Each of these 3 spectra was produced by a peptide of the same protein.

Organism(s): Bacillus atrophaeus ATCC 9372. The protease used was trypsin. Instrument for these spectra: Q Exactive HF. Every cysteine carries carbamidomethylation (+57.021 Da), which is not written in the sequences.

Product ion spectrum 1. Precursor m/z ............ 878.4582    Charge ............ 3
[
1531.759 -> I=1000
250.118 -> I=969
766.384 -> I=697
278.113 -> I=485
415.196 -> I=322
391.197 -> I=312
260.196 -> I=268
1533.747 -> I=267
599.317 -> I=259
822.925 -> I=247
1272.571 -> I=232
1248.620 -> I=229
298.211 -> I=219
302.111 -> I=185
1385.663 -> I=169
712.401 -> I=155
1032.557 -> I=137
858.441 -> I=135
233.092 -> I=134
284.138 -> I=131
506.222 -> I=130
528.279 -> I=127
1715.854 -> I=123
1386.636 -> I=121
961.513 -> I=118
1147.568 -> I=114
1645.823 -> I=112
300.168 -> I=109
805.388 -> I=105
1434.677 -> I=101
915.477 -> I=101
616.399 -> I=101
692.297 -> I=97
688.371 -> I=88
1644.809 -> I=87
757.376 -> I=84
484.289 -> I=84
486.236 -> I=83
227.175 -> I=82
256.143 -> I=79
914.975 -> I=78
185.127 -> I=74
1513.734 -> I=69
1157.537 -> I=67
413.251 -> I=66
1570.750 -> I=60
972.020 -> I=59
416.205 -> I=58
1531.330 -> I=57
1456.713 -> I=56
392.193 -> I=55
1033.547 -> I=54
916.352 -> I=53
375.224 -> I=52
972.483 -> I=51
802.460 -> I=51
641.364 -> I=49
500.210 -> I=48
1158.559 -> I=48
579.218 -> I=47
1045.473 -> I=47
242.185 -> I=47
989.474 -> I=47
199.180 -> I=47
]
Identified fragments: int IA (185.127), int LI-CO (199.180), int LI (227.175), y2-H2O (242.185), a2 (250.118), int PW-CO (256.143), y2 (260.196), b2 (278.113), int PW (284.138), int LIA (298.211), int WL (300.168), int DW (302.111), y3 (375.224), b3 (391.197), int WLI (413.251), int IDW (415.196), int WLIA (484.289), int PWTD (500.210), b4 (506.222), int IDWL (528.279), y5 (616.399), b5 (692.297), y13-H2O++ (757.376), y13++ (766.384), b6 (805.388), y14++ (822.925), y15++ (858.441), y16++ (914.975), y16++ isotope (915.477), y8 (961.513), b8-NH3 (972.483), y9 (1032.557), y10 (1147.568), y11 (1248.620), y13-H2O (1513.734), y13 (1531.759), y15 (1715.854)
Peptide: NYIDWLIALPWTDATEDKLDIK, probability 0.99

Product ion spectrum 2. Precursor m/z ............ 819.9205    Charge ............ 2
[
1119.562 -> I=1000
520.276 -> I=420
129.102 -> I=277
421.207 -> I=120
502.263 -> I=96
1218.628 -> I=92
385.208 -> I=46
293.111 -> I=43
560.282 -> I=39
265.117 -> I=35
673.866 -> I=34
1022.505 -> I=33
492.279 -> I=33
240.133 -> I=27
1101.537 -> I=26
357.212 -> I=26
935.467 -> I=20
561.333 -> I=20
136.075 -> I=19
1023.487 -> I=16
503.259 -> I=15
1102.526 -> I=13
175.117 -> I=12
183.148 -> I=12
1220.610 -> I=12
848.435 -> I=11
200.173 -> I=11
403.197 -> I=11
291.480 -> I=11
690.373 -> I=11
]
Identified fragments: imm(Y) (136.075), y1 (175.117), a2 (265.117), b2 (293.111), int EKV (357.212), b3-H2O (403.197), b3 (421.207), a4 (492.279), b4-H2O (502.263), b4 (520.276), y11++ (560.282), y5 (561.333), y13++ (673.866), y6 (690.373), y8 (848.435), y9 (935.467), y10 (1022.505), y11-H2O (1101.537), y11-NH3 (1102.526), y11 (1119.562), y12 (1218.628)
Peptide: YEKVPSSSAESSVIR, probability 0.99

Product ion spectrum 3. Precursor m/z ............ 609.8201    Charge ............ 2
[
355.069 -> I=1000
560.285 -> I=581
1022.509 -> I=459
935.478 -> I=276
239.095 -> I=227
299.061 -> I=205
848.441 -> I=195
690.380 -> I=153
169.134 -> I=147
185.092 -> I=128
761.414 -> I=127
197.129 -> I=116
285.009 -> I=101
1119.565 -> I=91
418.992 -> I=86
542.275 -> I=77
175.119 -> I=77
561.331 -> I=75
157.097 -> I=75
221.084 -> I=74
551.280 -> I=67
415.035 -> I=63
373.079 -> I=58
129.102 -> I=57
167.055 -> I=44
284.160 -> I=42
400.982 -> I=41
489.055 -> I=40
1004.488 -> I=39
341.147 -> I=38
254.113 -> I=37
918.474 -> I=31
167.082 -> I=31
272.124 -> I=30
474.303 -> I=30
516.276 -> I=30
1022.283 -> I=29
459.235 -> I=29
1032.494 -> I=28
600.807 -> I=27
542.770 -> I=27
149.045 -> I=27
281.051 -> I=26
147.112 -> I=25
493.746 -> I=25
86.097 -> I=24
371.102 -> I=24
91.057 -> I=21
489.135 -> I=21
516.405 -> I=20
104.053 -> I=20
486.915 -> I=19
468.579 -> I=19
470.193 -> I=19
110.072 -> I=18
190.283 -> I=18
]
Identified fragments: imm(L/I) (86.097), int PS-CO (157.097), int PS-H2O (167.082), a2 (169.134), y1 (175.119), int PS (185.092), b2 (197.129), int PSS-H2O (254.113), int PSS (272.124), b3 (284.160), y9-H2O++ (459.235), y4 (474.303), y11-H2O++ (551.280), y11++ (560.285), y5 (561.331), y6 (690.380), y7 (761.414), y8 (848.441), y9 (935.478), y10 (1022.509), y11 (1119.565)
Peptide: VPSSSAESSVIR, probability 0.99

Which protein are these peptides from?
Lon protease (lon, A0ABM5LZH6).

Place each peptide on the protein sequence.
YEKVPSSSAESSVIR (276-290), VPSSSAESSVIR (279-290), NYIDWLIALPWTDATEDKLDIK (291-312).

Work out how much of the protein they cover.
That is 37 of 774 residues, so 5%.